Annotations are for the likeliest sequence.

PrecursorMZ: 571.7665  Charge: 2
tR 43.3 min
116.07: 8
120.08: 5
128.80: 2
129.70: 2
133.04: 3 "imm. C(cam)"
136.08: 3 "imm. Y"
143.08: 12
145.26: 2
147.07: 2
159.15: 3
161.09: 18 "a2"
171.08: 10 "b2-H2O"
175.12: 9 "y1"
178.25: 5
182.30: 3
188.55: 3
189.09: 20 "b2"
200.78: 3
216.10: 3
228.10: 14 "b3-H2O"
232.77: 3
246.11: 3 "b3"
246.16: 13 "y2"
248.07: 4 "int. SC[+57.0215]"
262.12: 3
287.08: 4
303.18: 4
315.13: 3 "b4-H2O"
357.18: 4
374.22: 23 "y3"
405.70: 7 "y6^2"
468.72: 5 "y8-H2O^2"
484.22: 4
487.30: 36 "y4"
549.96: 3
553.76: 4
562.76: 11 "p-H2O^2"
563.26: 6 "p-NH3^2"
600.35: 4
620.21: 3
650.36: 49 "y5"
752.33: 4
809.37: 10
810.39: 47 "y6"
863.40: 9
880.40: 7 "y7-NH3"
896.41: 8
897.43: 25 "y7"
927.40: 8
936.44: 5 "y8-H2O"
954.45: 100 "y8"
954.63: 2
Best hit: STGSC[+57.0215]YLQAR
Conf.: 0.99
Alternative assignments: none close
PTMs: carbamidomethylation on C5
Mass error: -0.1 ppm
Backbone bonds with an ion: 8 of 9
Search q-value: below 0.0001
Protein's organism: Caenorhabditis elegans
Measured neutral mass: 1141.518 Da
Residues whose order the peaks leave open: S1-T2

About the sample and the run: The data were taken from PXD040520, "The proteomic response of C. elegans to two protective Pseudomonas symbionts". The specimen is from Caenorhabditis elegans. Sample details: material: whole body; genotype: wild type; treatment: Escherichia coli OP50 (control); time: 12 h post L4 (young adult); medium: peptone-free medium plates. The digest was prepared with trypsin. The spectra come from Orbitrap Fusion Lumos, and fragmentation was by HCD.